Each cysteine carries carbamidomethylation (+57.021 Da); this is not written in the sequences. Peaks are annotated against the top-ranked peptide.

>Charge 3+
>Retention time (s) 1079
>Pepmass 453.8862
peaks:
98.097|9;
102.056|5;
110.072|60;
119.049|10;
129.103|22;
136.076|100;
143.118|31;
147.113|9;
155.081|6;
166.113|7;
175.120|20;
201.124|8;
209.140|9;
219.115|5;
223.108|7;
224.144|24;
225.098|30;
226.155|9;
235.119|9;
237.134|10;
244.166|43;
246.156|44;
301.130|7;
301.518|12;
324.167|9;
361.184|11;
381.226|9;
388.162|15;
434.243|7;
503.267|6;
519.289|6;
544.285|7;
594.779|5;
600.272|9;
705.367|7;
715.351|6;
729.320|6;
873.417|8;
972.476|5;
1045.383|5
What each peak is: 147.113 y1 +K, 244.166 y2 +P, 381.226 y3 +H, 544.285 y4 +Y, 715.351 y6 +GN, 873.417 y8 +GT, 972.476 y9 +V, 388.162 b3 +YSH, 129.103 y1-H2O, 226.155 y2-H2O, 223.108 a2, 209.140 internal HV-CO, 225.098 internal SH, 235.119 internal HP, 237.134 internal HV, 301.130 internal YH, 324.167 internal SHV, 110.072 imm(H), 136.076 imm(Y)
Sequence: YSHVGTGNYHPK (99%)
Mods: none; Molecular formula: C61H86N18O18; Monoisotopic mass: 1358.6367 Da; Precursor mass error: +0.0 ppm; Explained intensity: 61%; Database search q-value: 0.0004; From protein: Polyphosphate kinase (ppk, A0ABY6I7N9); Location: 505-516; Precursor neutral mass: 1358.637 Da

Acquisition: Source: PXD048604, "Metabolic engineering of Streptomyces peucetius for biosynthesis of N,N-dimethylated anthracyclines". Origin (species): Streptomyces peucetius subsp. caesius. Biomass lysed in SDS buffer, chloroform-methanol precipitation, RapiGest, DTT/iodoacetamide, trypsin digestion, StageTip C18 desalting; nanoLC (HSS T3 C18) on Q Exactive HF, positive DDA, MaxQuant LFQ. The peptides result from digestion with trypsin. The spectra come from Q Exactive HF, and fragmentation was by HCD.